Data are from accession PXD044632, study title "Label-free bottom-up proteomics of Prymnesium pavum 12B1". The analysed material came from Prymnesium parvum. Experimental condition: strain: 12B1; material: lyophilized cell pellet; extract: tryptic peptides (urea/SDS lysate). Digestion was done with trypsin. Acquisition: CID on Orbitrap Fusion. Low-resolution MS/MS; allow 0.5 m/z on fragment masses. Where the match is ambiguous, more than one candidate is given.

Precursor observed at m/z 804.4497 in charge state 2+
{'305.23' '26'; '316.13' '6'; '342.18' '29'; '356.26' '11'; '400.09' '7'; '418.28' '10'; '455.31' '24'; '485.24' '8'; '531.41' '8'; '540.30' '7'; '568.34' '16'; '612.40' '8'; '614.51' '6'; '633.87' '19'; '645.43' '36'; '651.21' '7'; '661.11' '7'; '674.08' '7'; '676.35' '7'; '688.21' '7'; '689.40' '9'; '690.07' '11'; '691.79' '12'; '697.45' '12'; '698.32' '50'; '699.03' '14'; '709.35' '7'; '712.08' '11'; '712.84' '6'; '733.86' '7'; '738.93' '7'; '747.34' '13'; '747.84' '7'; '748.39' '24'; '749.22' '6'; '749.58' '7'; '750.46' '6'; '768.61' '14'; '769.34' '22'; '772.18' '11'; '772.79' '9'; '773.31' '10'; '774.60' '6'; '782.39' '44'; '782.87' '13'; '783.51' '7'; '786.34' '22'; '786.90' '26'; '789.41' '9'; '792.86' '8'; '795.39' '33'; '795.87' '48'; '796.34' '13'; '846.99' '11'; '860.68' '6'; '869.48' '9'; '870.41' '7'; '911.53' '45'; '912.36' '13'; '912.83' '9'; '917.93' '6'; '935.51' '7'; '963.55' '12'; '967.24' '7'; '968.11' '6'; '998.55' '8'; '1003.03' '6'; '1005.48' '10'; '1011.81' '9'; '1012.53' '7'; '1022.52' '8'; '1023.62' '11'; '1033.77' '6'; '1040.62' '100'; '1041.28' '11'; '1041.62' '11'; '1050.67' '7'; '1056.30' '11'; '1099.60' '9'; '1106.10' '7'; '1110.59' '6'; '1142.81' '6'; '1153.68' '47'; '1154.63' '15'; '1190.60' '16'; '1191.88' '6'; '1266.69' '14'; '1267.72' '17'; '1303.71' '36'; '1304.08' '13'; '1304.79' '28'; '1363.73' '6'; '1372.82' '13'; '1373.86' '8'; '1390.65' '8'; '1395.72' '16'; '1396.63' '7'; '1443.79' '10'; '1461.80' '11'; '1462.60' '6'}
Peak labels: 305.23 y(3), 418.28 y(4), 531.41 y(5), 645.43 y(6), 782.39 y(7), 911.53 y(8), 1040.62 y(9), 1153.68 y(10), 1266.69 y(11), 633.87 y(11)^2, 1395.72 y(12), 698.32 y(12)^2, 342.18 b(3), 455.31 b(4), 568.34 b(5), 697.45 b(6), 963.55 b(8), 1190.60 b(10), 1303.71 b(11), 1390.65 b(12), 1461.80 b(13), 1022.52 y(9)-H2O, 1372.82 b(12)-H2O, 1443.79 b(13)-H2O, 540.30 a(5), 935.51 a(8), 795.87 parent-H2O^2, 912.36 y(8) isotope, 1154.63 y(10) isotope, 1396.63 y(12) isotope, 1462.60 b(13) isotope
ID: IVELLEEHNLLSAK
Confidence: 99%
Formula: C72H122N18O23
Cleavages seen: 12 of 13
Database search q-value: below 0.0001
Protein: phosphoenolpyruvate carboxylase (AB1Y20_013305, A0AB34IN59)
Location: 174-187
Precursor neutral mass: 1606.885 Da